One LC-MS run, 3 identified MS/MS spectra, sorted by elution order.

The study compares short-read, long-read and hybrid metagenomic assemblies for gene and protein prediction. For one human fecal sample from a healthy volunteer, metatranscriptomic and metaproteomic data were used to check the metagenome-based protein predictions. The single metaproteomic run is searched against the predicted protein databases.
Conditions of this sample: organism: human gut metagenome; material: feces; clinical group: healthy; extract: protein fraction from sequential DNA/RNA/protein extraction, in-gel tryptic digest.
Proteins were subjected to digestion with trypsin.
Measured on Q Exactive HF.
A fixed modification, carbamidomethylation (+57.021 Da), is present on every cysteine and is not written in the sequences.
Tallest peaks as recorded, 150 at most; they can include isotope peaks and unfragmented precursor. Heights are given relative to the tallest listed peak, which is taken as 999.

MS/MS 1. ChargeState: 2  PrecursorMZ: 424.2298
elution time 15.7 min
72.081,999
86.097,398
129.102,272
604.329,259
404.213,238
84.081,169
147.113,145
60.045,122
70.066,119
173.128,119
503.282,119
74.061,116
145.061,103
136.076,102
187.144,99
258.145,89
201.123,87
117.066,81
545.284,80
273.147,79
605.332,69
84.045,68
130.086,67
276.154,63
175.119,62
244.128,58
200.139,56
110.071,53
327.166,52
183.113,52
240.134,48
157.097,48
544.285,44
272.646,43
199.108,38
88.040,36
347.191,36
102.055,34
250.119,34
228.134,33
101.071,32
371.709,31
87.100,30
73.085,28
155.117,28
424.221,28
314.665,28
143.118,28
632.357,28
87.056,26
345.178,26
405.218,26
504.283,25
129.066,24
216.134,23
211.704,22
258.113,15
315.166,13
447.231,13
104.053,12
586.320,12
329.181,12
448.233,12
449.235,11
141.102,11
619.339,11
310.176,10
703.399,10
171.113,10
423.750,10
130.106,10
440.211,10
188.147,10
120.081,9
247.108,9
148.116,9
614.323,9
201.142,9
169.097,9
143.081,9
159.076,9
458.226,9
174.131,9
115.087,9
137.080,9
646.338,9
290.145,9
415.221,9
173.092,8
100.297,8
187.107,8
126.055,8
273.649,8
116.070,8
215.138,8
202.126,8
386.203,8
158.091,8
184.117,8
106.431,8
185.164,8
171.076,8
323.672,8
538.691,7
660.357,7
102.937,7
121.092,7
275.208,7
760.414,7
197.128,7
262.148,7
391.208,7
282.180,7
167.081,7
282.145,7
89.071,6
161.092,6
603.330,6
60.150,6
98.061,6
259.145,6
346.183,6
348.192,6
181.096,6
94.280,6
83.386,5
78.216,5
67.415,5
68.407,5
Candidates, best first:
* SGVTVGAEK, near certain
Fragment annotation: a1 at 60.045, imm V at 72.081, imm V isotope at 73.085, imm T at 74.061, imm E-H2O at 84.045, imm K-NH3 at 84.081, int(GA-CO) at 101.071, imm E at 102.055, a2 at 117.066, int(GA) at 129.066, y1-H2O at 129.102, y1-NH3 at 130.086, y1-H2O isotope at 130.106, b2 at 145.061, y1 at 147.113, y1 isotope at 148.116, int(GV) at 157.097, int(VT-CO) at 173.128, int(VT-CO) isotope at 174.131, int(VT-H2O) at 183.113, int(VT-H2O) isotope at 184.117, int(VT) at 201.123, int(VT) isotope at 202.126, a3 at 216.134, int(VGA) at 228.134, b3 at 244.128, y2-H2O at 258.145, y2-H2O isotope at 259.145, y2 at 276.154, b4-H2O at 327.166, y3-H2O at 329.181, b4 at 345.178, b4 isotope at 346.183, y3 at 347.191, y3 isotope at 348.192, y8-H2O^2 at 371.709, y4-H2O at 386.203, y4 at 404.213, y4 isotope at 405.218, p-H2O^2 at 415.221, y5 at 503.282, y5 isotope at 504.283, y6-H2O at 586.320, y6 at 604.329, y6 isotope at 605.332, y7 at 703.399, y8 at 760.414

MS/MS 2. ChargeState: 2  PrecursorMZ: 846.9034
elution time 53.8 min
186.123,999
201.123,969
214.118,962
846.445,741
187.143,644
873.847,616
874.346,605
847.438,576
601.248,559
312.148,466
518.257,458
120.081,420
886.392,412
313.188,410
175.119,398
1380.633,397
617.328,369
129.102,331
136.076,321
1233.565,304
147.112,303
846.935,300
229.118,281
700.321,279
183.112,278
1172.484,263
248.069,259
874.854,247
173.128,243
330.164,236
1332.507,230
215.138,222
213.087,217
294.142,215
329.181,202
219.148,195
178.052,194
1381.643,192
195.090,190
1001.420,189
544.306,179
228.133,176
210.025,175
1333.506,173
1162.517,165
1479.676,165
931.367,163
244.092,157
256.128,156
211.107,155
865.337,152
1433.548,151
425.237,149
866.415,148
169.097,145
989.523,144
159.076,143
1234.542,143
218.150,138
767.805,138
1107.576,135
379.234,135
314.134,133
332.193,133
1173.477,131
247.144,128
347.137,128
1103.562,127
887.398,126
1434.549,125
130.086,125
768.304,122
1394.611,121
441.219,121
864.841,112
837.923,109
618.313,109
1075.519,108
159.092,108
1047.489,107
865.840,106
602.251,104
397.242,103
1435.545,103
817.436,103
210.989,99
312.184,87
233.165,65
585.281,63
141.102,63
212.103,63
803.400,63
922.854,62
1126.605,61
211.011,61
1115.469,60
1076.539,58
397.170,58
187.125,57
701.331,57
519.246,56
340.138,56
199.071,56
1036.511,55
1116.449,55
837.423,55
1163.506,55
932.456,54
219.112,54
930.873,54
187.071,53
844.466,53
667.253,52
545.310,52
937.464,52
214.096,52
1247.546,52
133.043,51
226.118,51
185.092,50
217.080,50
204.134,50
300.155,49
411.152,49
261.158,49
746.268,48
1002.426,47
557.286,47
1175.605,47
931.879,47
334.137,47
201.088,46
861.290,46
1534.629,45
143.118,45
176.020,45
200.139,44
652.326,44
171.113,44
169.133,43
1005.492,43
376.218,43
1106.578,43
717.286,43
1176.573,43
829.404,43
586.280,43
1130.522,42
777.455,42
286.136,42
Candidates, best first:
* NVVFADDDTVVGENAK, very likely
Fragment annotation: imm F at 120.081, y1-H2O at 129.102, y1-NH3 at 130.086, y1 at 147.112, a2 at 186.123, a2 isotope at 187.125, y2-H2O at 200.139, y2-NH3 at 201.123, b2 at 214.118, y2 at 218.150, b3 at 313.188, y3 at 332.193, int(FAD) at 334.137, y5 at 518.257, y6 at 617.328, y8 at 817.436, y9 at 932.456, y10 at 1047.489, y11 at 1162.517, y12 at 1233.565, y13 at 1380.633, y13 isotope at 1381.643, y14 at 1479.676
Further peaks fit a co-eluting peptide: HGYNIGLSGFTPAGTAK, 2+, precursor 845.93. Ions: y4 at 376.218, y6 at 544.306, b5 at 585.281, y12 at 1106.578

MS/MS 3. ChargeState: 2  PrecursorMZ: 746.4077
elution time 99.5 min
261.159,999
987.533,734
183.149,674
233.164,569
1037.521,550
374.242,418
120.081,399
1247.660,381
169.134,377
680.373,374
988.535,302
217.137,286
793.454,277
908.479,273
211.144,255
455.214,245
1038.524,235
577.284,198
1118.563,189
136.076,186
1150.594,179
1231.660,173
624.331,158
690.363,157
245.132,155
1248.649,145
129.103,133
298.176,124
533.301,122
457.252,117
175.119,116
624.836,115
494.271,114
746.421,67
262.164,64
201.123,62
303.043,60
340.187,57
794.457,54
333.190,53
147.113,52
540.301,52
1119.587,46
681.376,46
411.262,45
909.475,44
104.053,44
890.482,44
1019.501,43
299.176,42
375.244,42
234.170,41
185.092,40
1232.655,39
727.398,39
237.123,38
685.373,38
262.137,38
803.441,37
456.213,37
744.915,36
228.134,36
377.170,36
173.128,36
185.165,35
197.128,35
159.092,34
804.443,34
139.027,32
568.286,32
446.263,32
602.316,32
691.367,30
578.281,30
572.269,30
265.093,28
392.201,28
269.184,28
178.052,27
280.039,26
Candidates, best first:
* LFLMPSIISLDDK, near certain
Fragment annotation: imm M at 104.053, imm F at 120.081, y1-H2O at 129.103, y1 at 147.113, int(SI-CO) at 173.128, int(PS) at 185.092, int(SI) at 201.123, int(LM-CO) at 217.137, a2 at 233.164, a2 isotope at 234.170, int(LM) at 245.132, b2 at 261.159, y2 at 262.137, b2 isotope at 262.164, int(PSI) at 298.176, int(PSI) isotope at 299.176, b3 at 374.242, b3 isotope at 375.244, y3 at 377.170, int(FLM) at 392.201, int(PSII) at 411.262, y9^2 at 494.271, y5 at 577.284, y6 at 690.363, y6 isotope at 691.367, y7 at 803.441, y7 isotope at 804.443, y8 at 890.482, y9 at 987.533, y9 isotope at 988.535, y10 at 1118.563, y11 at 1231.660, y11 isotope at 1232.655